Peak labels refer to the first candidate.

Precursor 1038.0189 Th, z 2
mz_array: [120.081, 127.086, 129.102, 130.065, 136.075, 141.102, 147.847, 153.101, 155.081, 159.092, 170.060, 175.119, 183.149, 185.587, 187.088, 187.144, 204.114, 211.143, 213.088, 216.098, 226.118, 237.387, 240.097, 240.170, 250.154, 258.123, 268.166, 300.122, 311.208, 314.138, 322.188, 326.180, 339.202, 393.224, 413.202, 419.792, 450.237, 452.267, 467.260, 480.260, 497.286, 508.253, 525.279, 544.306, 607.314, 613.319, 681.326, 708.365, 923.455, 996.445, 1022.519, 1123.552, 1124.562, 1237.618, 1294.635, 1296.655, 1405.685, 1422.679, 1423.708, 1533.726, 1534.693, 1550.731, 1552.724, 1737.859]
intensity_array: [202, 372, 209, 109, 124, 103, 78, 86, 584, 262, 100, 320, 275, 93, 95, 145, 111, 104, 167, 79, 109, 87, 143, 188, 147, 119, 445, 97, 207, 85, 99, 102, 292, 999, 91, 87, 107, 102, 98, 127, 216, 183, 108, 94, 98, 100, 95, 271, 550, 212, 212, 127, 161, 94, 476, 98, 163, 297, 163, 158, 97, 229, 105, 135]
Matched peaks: 175.119 [y1] | 322.188 [y2] | 393.224 [y3] | 508.253 [y4] | 607.314 [y5] | 708.365 [y6] | 923.455 [y8] | 1022.519 [y9] | 1123.552 [y10] | 1237.618 [y11] | 1294.635 [y12] | 1422.679 [y13] | 1550.731 [y14] | 155.081 [b2] | 268.166 [b3] | 339.202 [b4] | 525.279 [b5] | 1405.685 [y13-NH3] | 1533.726 [y14-NH3] | 250.154 [b3-H2O] | 127.086 [a2] | 240.170 [a3] | 311.208 [a4] | 497.286 [a5] | 183.149 [int. PI-CO] | 211.143 [int. PI] | 216.098 [int. NT] | 258.123 [int. AW] | 120.081 [imm(F)] | 159.092 [imm(W)] | 1124.562 [y10 13C]
First choice: GPIAWQQGNTVSQTVDAFR - 99%
Share of listed intensity explained: 68%
Cleavages seen: 16 of 18
Stretches of unproven order: G1-P2, S12-Q13

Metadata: Sample conditions: material: conidial surface peptides (trypsin shaving); medium: potato dextrose agar. The digestion used trypsin. MS instrument: Q Exactive HF.